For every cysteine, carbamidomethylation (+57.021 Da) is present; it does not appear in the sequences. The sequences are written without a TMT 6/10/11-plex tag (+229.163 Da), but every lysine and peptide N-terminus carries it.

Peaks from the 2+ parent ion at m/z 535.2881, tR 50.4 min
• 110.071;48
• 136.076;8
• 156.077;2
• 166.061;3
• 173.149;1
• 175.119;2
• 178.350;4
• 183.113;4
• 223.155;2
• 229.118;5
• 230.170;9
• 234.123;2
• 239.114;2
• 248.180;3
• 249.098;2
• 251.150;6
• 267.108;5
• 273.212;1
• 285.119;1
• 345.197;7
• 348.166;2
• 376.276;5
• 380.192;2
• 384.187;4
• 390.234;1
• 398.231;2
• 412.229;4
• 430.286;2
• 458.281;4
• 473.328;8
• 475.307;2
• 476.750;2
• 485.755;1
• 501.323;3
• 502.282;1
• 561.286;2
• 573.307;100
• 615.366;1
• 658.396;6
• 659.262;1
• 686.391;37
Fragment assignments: y_3 +HEV = 384.19, b_1 +D = 345.20, b_2 +I = 458.28, b_3 +D = 573.31, b_4 +I = 686.39, b_5^2+ +H = 412.23, b_6^2+ +E = 476.75, y_2-H2O = 229.12, a_2 = 430.29, a_4 = 658.40, internal-IH-CO = 223.16, internal-HE-CO = 239.11, internal-HE-H2O = 249.10, internal-IH = 251.15, internal-HE = 267.11, internal-IHE = 380.19, immonium H = 110.07, intact tag = 230.17
Hits:
* DIDIHEV | 98%
Theoretical neutral mass: 1068.5654 Da | Matched intensity: 80% | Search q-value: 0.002 | Measured neutral mass: 1068.562 Da | Order not fixed by the main ion series: none

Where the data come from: Species listed for the study: Homo sapiens and Mus musculus. Recorded for this sample: material: patient-derived xenograft tumor; clinical group: ER-positive breast cancer; fraction: 05. The peptides come from proteins digested with trypsin. Instrument: LTQ Orbitrap; fragmentation: HCD.